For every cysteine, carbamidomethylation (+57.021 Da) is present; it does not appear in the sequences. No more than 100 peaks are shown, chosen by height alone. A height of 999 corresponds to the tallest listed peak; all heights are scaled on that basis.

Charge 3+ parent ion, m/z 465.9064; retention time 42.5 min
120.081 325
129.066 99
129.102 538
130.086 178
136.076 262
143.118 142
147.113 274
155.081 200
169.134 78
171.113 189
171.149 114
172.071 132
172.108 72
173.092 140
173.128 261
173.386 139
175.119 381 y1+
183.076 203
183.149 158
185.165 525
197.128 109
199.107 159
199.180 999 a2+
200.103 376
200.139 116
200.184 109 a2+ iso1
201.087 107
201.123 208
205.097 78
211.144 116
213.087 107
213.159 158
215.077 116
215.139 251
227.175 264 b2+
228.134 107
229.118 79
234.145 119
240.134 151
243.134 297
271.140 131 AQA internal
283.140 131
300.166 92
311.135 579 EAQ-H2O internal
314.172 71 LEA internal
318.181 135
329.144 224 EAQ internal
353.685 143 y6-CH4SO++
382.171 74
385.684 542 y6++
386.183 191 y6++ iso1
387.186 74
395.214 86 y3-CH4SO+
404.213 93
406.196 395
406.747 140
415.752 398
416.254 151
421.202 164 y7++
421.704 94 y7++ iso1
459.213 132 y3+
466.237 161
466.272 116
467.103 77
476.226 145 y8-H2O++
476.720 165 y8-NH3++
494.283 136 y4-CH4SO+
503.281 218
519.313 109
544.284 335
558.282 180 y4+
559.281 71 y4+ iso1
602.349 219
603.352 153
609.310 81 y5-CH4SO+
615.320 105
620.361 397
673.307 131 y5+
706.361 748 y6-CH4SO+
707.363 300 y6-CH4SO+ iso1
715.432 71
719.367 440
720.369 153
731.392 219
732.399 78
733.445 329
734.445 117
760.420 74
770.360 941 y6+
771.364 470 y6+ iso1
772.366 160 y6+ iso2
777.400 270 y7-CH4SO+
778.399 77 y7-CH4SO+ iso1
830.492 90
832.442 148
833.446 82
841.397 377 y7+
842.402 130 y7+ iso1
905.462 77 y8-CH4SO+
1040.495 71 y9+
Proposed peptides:
* ILEAQAPDVM[+15.9949]HR (prob. 0.99)
Formula: C59H98N18O19S; Share of listed intensity explained: 42%; Bond coverage: 8 of 11; Measured neutral mass: 1394.697 Da
Likely also present: TPLTATLSK (2+), giving 147.11 y1+, 199.11 b2+, 234.15 y2+, 519.31 y5+, 620.36 y6+, 733.45 y7+, 830.49 y8+

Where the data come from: Experimental condition: organism: human gut microbiota; material: fecal microbes (stool). Proteins were proteolysed with trypsin. Which instrument and fragmentation? Orbitrap Fusion and HCD.